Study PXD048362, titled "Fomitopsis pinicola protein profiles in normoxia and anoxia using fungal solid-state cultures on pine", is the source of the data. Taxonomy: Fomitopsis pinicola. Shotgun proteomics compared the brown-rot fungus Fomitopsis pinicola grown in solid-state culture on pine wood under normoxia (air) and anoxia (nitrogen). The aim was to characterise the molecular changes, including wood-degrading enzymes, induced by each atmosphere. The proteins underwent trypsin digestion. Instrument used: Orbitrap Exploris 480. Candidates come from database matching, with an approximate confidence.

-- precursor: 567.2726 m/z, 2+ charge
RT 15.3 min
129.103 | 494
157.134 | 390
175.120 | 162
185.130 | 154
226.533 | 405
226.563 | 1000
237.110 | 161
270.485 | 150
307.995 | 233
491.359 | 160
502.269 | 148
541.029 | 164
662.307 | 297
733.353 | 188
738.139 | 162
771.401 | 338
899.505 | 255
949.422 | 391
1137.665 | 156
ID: AISEAC[Carbamidomethyl]AGAGAR 90%
Modified residues: carbamidomethylation on C6; Molecular formula: C44H76N16O17S; Matched intensity: 26%; Bond coverage: 3 of 11; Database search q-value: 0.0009; Protein match: Ketoreductase domain-containing protein (FOMPIDRAFT_1026466, S8F3V4)
Matched peaks:
949.422: y_10
157.134: a_2
662.307: y_7
175.120: y_1
185.130: b_2